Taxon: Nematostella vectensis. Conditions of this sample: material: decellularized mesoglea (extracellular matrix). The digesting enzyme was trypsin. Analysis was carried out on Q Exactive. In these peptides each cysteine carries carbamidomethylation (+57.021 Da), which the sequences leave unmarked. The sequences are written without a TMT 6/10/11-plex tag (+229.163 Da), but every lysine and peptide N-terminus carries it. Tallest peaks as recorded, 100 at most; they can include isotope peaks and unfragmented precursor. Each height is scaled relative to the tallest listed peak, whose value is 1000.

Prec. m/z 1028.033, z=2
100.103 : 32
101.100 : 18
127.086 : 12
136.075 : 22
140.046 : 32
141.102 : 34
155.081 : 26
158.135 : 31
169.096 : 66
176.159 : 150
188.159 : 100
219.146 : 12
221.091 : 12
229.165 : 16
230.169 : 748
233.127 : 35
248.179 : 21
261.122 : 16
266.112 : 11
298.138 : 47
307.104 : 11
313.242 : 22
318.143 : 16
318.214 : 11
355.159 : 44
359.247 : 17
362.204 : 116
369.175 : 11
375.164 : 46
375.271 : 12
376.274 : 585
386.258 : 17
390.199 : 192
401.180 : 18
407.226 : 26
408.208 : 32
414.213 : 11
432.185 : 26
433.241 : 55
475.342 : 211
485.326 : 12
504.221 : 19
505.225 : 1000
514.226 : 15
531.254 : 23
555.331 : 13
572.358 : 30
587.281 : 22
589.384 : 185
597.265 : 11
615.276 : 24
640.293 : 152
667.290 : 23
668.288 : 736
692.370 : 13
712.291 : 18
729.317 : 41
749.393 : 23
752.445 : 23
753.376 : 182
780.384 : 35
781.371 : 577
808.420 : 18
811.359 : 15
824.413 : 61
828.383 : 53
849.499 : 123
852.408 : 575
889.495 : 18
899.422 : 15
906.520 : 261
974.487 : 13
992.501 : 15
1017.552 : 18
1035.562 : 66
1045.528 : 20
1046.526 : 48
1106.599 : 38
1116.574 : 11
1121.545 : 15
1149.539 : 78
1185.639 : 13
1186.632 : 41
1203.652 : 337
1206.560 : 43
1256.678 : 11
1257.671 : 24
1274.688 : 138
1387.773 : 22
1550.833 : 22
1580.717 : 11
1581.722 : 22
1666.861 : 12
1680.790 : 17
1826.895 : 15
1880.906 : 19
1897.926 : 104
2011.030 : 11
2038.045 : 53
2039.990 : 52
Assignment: CDYIAPAEGPYNVK
ID confidence: 0.99
PTMs: only the fixed ones | Calculated mass: 2054.0549 Da | Explained intensity: 83% | Protein match: Calponin-homology (CH) domain-containing protein (NEMVEDRAFT_v1g239614, A7RNL3) | Protein's organism: Nematostella vectensis | Order taken from the database: none
Fragment assignments: y1 376.27, y2 475.34, y3 589.38, y4 752.45, y5 849.50, y6 906.52, y7 1035.56, y8 1106.60, y9 1203.65, y10 1274.69, y11 1387.77, y12 1550.83, b1 390.20, b2 505.23, b3 668.29, b4 781.37, b5 852.41, b8 1149.54, b9 1206.56, b12 1580.72, y1-NH3 359.25, y3-NH3 572.36, y6-NH3 889.50, y7-H2O 1017.55, y9-H2O 1185.64, y9-NH3 1186.63, y10-H2O 1256.68, y10-NH3 1257.67, a1 362.20, a3 640.29, a4 753.38, a5 824.41, a8 1121.55, internal GP-CO 127.09, internal AP-CO 141.10, internal GP 155.08, internal AP 169.10, internal PY-CO 233.13, internal PY 261.12, internal PAE 298.14, internal GPY 318.14, internal PAEG 355.16, internal APAE 369.18, internal PYN 375.16, internal GPYN 432.19, internal PAEGPY 615.28, imm. Y 136.08, cleaved tag 230.17